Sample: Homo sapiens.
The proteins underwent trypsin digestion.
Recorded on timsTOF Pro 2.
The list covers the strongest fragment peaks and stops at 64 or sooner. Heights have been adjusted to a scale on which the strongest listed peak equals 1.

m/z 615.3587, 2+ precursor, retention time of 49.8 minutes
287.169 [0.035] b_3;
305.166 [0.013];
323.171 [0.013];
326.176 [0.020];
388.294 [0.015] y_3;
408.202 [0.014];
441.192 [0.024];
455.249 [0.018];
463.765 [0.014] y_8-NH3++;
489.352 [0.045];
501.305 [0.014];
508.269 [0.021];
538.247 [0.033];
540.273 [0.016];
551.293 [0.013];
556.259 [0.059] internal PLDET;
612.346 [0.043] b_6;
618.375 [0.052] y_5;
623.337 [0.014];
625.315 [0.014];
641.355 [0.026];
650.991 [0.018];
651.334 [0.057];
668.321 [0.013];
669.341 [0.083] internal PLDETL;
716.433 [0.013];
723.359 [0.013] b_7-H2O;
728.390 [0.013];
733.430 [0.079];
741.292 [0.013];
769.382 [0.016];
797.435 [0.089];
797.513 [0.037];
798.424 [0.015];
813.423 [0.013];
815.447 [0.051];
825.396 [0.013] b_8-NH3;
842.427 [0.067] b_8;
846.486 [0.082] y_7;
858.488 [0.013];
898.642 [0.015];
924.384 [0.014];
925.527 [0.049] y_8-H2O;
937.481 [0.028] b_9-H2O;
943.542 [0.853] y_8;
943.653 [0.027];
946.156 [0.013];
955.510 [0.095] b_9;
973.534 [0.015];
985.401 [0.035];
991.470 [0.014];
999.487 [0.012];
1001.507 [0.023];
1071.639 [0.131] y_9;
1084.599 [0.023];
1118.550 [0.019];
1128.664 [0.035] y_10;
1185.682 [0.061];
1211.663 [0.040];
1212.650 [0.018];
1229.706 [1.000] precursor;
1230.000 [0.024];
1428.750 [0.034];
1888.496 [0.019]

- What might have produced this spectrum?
  1. TGKPLDETLKK | 0.99

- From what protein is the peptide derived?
  Annexin A1 (ANXA1, P04083), residues 88 to 98.

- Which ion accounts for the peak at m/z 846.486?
  m/z 846.486 is labelled y_7, which refers to the last 7 residues (LDETLKK), charge 1+.